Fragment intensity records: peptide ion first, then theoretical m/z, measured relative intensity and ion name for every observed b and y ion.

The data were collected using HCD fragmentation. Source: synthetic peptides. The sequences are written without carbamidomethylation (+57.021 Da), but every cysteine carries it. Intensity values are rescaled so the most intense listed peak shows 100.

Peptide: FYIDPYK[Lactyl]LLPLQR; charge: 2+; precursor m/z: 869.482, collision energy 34
175.119; 13 <y1>
303.178; 3 <y2>
311.139; 41 <b2>
416.262; 1 <y3>
424.223; 4 <b3>
513.314; 60 <y4>
539.250; 4 <b4>
600.361; 8 <y9^2>
626.398; 30 <y5>
739.482; 33 <y6>
939.599; 25 <y7>
1102.662; 11 <y8>
1199.715; 100 <y9>
1314.742; 30 <y10>
1427.826; 9 <y11>

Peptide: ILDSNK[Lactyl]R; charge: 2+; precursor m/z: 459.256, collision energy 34
175.119; 16 <y1>
227.175; 8 <b2>
342.202; 1 <b3>
375.235; 4 <y2>
402.714; 1 <y6^2>
489.278; 4 <y3>
576.310; 35 <y4>
691.337; 100 <y5>
804.421; 41 <y6>

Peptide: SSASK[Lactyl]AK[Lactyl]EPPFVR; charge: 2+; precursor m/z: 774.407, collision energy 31
175.071; 3 <b2>
175.119; 26 <y1>
246.108; 4 <b3>
274.187; 5 <y2>
333.140; 4 <b4>
421.256; 1 <y3>
472.764; 2 <y7^2>
518.309; 5 <y4>
533.257; 7 <b5>
604.294; 6 <b6>
615.361; 100 <y5>
651.856; 4 <y10^2>
744.404; 20 <y6>
804.410; 2 <b7>
944.520; 25 <y7>
1015.557; 33 <y8>
1215.673; 8 <y9>
1302.705; 7 <y10>
1373.742; 1 <y11>

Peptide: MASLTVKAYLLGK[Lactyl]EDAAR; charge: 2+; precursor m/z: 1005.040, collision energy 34
175.119; 62 <y1>
246.156; 15 <y2>
317.193; 21 <y3>
432.220; 16 <y4>
761.379; 20 <y6>
818.400; 100 <y7>
931.484; 40 <y8>
1044.568; 34 <y9>
1207.632; 36 <y10>
1278.669; 39 <y11>